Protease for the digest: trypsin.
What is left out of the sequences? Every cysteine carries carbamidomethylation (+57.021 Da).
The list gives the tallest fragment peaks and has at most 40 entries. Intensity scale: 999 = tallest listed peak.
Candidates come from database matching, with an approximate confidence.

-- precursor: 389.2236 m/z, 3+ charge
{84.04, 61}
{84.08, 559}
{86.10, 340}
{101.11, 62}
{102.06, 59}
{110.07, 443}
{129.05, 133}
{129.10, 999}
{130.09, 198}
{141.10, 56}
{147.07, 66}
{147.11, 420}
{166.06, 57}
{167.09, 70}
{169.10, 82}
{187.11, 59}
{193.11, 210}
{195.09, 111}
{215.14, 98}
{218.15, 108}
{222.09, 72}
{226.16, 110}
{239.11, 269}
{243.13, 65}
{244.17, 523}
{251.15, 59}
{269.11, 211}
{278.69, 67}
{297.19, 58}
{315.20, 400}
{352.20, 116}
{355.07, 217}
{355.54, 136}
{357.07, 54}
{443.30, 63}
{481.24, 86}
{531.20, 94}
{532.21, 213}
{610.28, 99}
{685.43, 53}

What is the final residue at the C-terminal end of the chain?
It is lysine (K).

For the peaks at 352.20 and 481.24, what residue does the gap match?
With a residue mass of 129.04, glutamate (E) matches the gap of 129.04.

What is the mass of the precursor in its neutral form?
1164.649 Da, which is the difference m/z − 1.00728 multiplied by 3.

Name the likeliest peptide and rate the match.
THLEELKPAK, 0.99

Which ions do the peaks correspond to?
y1-18	129.10
imm K-17	84.08
imm H	110.07
y1	147.11
y3	315.20
imm L/I	86.10
b2	239.11
y1-17	130.09
y9^3+	355.54
b3	352.20
y2	218.15
b5	610.28
b4	481.24
y5^2+	278.69
y4	443.30
imm K	101.11
imm E-18	84.04
imm E	102.06
y3-18	297.19
y6	685.43